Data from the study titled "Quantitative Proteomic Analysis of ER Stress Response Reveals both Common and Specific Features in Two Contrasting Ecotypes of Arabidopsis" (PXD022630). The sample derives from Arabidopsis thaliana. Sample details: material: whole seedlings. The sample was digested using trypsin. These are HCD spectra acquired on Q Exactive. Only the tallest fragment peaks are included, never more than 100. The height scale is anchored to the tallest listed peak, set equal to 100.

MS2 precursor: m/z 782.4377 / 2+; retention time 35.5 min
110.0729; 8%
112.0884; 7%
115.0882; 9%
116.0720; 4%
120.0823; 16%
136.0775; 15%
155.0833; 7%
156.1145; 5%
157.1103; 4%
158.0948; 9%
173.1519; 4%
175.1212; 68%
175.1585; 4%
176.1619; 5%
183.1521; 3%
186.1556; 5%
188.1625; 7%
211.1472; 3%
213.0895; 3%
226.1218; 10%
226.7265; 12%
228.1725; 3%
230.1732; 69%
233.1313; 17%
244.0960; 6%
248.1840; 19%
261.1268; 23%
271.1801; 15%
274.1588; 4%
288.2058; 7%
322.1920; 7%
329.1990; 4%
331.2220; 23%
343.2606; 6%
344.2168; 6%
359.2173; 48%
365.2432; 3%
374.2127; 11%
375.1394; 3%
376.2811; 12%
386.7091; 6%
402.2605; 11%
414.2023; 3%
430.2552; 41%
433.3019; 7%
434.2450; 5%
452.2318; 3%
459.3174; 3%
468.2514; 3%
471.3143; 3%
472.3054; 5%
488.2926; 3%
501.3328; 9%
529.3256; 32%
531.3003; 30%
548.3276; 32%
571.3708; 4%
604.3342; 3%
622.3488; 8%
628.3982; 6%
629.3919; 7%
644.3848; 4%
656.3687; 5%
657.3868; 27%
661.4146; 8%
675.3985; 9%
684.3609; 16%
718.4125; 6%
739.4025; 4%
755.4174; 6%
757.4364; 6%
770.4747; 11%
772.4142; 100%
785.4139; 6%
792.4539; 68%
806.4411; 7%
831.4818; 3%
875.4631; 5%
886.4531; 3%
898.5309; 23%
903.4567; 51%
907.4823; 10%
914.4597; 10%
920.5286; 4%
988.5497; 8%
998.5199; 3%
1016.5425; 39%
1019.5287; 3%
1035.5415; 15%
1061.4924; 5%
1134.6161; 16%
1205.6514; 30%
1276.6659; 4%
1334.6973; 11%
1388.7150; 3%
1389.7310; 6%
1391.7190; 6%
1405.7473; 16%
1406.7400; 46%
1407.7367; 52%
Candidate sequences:
1) (+229.16)-EAVQDMLPYLR: 0.99
Chemical formula: C67[13C]4H115N16[15N]O20S
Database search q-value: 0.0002
Precursor neutral mass: 1562.861 Da
Order not shown by the fragments: P8-Y9
Assigned peaks: 112.0884 -> imm(R-NH3), 136.0775 -> imm(Y), 157.1103 -> y1-H2O, 158.0948 -> y1-NH3, 175.1212 -> y1, 183.1521 -> int LP-CO, 211.1472 -> int LP, 230.1732 -> whole tag, 233.1313 -> int PY-CO, 244.0960 -> int QD, 261.1268 -> int PY, 271.1801 -> y2-NH3, 288.2058 -> y2, 331.2220 -> a1, 359.2173 -> b1, 374.2127 -> int LPY, 375.1394 -> int QDM, 402.2605 -> a2, 414.2023 -> int AVQD, 430.2552 -> b2, 434.2450 -> y3-NH3, 501.3328 -> a3, 529.3256 -> b3, 531.3003 -> y4-NH3, 548.3276 -> y4, 629.3919 -> a4, 644.3848 -> y5-NH3, 657.3868 -> b4, 661.4146 -> y5, 772.4142 -> b5, 792.4539 -> y6, 875.4631 -> a6, 903.4567 -> b6, 907.4823 -> y7, 988.5497 -> a7, 1016.5425 -> b7, 1035.5415 -> y8, 1134.6161 -> y9, 1205.6514 -> y10, 1276.6659 -> b9